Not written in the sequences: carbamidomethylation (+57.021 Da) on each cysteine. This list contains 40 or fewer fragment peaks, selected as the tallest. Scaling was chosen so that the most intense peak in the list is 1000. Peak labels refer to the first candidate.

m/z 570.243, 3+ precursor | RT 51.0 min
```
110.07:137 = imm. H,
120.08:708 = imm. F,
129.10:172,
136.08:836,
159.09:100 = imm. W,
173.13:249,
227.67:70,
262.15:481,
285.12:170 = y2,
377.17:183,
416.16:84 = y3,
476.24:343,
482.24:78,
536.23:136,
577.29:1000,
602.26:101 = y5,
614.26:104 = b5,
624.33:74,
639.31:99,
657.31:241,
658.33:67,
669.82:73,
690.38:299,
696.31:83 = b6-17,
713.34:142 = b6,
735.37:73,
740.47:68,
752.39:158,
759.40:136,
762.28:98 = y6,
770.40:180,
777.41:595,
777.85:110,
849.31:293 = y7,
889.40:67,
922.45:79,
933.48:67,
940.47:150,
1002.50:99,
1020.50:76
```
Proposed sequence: WQQGNVFSCSVMHE (confidence 0.99)
Mods: only the fixed ones; Molecular formula: C73H105N21O23S2; Calculated mass: 1707.7134 Da; Intensity explained: 24%; Bond coverage: 7 of 13; Observed mass: 1707.707 Da; Termini: one end was not made by the enzyme

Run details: The sample analysed here came from Homo sapiens. Conditions of this sample: material: colon biopsy tissue; clinical group: severe ulcerative colitis; treatment: none (no infliximab history). Proteins were proteolysed with trypsin. The spectra come from Orbitrap Exploris 480, and fragmentation was by HCD.